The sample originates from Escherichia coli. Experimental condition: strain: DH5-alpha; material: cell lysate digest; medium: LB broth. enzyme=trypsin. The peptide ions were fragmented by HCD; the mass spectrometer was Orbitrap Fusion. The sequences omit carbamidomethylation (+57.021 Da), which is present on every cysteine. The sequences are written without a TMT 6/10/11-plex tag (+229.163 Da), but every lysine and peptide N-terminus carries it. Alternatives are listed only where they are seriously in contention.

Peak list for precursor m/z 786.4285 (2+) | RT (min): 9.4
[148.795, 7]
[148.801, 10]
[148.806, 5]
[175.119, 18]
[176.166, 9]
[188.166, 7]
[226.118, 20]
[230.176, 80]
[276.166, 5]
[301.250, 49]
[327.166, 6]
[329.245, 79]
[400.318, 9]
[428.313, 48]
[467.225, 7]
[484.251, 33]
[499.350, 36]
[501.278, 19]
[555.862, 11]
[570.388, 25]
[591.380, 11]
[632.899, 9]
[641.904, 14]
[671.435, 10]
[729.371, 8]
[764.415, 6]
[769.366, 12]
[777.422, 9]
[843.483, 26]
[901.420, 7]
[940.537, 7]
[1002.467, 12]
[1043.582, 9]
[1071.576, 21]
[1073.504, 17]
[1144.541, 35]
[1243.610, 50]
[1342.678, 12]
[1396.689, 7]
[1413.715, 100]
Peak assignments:
ion	m/z
y1+	175.119
internal PQ	226.118
y2+	276.166
internal PQT	327.166
y4-NH3+	484.251
y4+	501.278
b5+	671.435
y6+	729.371
y7-NH3+	769.366
p-H2O++	777.422
b7+	843.483
y8+	901.420
b8+	940.537
y9+	1002.467
a9+	1043.582
b9+	1071.576
y10+	1073.504
y11+	1144.541
y12+	1243.610
ID: VVAATDGPMPQTR
Chance of being right: 0.99
PTMs: only the fixed ones | Elemental formula: C64[13C]4H115N18[15N]O21S | Monoisotopic mass: 1570.8340 Da | Mass error: +5.4 ppm | Matched intensity: 37% | Bonds covered: 10 of 12 | Protein's organism: Escherichia coli | Peptide ends: one end was not made by the enzyme